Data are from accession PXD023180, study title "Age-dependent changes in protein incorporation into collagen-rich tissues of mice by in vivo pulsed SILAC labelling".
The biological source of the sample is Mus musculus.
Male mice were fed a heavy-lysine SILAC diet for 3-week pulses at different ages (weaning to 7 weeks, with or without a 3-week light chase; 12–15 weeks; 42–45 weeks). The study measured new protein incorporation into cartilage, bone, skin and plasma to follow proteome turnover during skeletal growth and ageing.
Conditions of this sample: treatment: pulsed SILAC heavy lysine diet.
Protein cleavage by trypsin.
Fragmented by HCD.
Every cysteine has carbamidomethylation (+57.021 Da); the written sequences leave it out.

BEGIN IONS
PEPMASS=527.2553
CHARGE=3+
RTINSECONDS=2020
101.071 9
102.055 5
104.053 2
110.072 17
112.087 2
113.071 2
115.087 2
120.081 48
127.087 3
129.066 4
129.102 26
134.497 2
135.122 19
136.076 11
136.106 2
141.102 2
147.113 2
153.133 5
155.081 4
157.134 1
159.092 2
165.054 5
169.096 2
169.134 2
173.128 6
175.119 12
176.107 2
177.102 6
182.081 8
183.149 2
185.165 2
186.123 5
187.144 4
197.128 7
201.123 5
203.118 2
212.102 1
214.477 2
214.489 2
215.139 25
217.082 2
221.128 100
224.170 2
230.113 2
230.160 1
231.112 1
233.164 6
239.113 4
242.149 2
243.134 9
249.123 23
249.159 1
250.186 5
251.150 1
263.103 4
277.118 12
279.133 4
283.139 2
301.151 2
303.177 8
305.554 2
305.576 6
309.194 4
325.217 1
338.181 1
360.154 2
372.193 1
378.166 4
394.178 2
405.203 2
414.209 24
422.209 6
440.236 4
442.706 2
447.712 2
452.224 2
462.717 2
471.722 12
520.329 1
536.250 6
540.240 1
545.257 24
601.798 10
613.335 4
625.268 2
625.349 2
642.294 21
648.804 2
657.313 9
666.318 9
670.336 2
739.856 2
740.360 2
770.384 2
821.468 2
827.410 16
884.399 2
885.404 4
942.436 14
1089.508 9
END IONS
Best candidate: TFEIFDGKDSHQR - very high
Molecular formula: C69H102N20O23 | Calculated monoisotopic mass: 1578.7427 Da | Precursor mass error: +0.9 ppm | Share of listed intensity explained: 66% | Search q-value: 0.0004 | Source protein: Myomesin 2 (Myom2, Q14BI5) | Protein's organism: Mus musculus | Cleavage: one end was not made by the enzyme
Peak identities: imm. Q = 101.071 | imm. E = 102.055 | imm. H = 110.072 | imm. R-NH3 = 112.087 | imm. F = 120.081 | y1 = 175.119 | int GK = 186.123 | int EI-CO = 215.139 | a2 = 221.128 | b2-H2O = 231.112 | int EI = 243.134 | b2 = 249.123 | int FD = 263.103 | int FE = 277.118 | int DGK = 301.151 | y2 = 303.177 | b3-H2O = 360.154 | b3 = 378.166 | y7-H2O++ = 405.203 | y7++ = 414.209 | y3 = 440.236 | y8-H2O++ = 462.717 | y8++ = 471.722 | y9-H2O++ = 536.250 | y9++ = 545.257 | y10++ = 601.798 | y5-NH3 = 625.268 | y5 = 642.294 | y11-H2O++ = 657.313 | y11++ = 666.318 | y12++ = 739.856 | y12++ isotope = 740.360 | y6 = 770.384 | y7 = 827.410 | y8 = 942.436 | y9 = 1089.508